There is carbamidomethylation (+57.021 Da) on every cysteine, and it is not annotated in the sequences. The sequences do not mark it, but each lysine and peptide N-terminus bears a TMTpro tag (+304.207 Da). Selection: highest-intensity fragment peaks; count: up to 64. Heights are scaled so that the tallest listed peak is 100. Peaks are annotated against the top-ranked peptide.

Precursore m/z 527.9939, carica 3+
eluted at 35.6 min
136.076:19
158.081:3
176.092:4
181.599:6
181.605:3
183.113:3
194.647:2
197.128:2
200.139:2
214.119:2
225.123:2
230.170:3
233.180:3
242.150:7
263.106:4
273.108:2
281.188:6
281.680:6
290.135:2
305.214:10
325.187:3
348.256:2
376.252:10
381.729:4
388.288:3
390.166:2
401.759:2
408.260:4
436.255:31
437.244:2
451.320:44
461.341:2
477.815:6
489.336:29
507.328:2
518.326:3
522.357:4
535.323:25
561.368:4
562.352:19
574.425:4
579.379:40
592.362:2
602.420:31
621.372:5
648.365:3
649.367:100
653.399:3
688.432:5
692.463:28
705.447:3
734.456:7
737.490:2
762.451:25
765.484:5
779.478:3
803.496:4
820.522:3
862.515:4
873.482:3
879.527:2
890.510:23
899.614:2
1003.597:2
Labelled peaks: 214.119 internal-VN, 242.150 internal-LQ, 281.680 y2-NH3++, 305.214 cleaved tag, 408.260 a1+, 436.255 b1+, 451.320 y1+, 507.328 a2+, 535.323 b2+, 561.368 y2-H2O+, 562.352 y2-NH3+, 579.379 y2+, 621.372 a3+, 649.367 b3+, 692.463 y3+, 734.456 a4+, 762.451 b4+, 803.496 y4-NH3+, 820.522 y4+, 862.515 a5+, 873.482 b5-NH3+, 890.510 b5+, 1003.597 b6+
First choice: MVNLQIQK
Confidence: very high, 99%
Modifications: only the fixed ones; Theoretical neutral mass: 1580.9569 Da; Explained intensity: 66%; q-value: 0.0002; From protein: CDGSH iron-sulfur domain-containing protein 1 (Cisd1, Q91WS0); Taxon: Mus musculus; Measured neutral mass: 1580.960 Da; Peptide ends: one end was not made by the enzyme

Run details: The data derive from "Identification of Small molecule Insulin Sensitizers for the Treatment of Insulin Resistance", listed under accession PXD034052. This one is from Mus musculus. Sample details: multiplex: pooled TMTpro-16plex channels of mixed experimental conditions. The sample was digested using trypsin. Precursors were fragmented using HCD; instrument: Orbitrap Eclipse.